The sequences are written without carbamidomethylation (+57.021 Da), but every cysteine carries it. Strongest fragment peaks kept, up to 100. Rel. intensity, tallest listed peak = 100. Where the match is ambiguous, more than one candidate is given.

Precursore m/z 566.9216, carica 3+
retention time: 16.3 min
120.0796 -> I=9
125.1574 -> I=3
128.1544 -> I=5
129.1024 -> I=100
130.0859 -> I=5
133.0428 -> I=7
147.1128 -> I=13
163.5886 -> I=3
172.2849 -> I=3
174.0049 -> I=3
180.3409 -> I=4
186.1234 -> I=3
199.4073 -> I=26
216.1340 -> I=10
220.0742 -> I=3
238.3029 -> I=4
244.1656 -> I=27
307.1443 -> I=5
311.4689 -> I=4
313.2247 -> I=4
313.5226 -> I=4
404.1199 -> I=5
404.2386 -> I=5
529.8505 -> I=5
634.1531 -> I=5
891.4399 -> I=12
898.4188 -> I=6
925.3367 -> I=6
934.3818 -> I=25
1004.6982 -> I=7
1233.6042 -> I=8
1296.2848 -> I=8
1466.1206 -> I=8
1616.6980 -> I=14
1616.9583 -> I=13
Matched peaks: immonium F (120.08) | y1-H2O (129.10) | y1-NH3 (130.09) | immonium C(cam) (133.04) | y1 (147.11) | b2 (186.12) | y2 (307.14) | y7 (934.38)
Best candidate: KGGFCSKPNQCQCK (fairly confident)
Mods: only the fixed ones | Elemental formula: C68H111N23O22S3 | Precursor error: -0.4 ppm | Matched intensity: 45% | Bond coverage: 4 of 13 | Order not fixed by the main ion series: K1-G2, G3-K7, P8-Q12

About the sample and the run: This one is from Schistosoma mansoni. Protease for the digest: trypsin.